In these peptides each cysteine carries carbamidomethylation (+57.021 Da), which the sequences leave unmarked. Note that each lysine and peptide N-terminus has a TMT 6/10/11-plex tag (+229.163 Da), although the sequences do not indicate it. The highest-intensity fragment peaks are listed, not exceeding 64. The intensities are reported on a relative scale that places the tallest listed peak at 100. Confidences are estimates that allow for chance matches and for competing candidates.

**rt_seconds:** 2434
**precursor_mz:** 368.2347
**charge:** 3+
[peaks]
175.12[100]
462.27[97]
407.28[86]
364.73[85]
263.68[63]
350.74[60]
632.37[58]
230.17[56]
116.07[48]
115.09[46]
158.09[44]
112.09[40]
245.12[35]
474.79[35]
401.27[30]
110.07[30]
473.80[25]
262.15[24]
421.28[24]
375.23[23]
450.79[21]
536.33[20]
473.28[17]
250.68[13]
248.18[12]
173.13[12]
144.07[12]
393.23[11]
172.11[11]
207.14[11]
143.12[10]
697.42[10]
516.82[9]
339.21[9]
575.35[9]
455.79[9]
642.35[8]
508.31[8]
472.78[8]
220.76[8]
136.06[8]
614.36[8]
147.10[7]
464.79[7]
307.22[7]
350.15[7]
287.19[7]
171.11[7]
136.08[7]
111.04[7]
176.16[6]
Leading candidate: TQRLLSR
Estimated probability: 0.30
Also possible: GIATRLSR (0.25)
Another sequence also explains some of the peaks.
Observed mass: 1101.682 Da
Matched peaks for the leading candidate:
  112.09 immonium R-NH3
  158.09 y1-NH3
  175.12 y1
  230.17 cleaved tag
  245.12 y2-NH3
  262.15 y2
  364.73 b4++
  375.23 y3
  421.28 b5++
  455.79 b6-H2O++
  464.79 b6++

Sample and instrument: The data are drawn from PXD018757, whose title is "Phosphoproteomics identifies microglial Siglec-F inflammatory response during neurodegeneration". Sample origin: Mus musculus. Experimental condition: method: TMT labelled, phosphopeptide enrichment, LC-MS/MS. Digestion protease: trypsin. Fragmentation was carried out by HCD.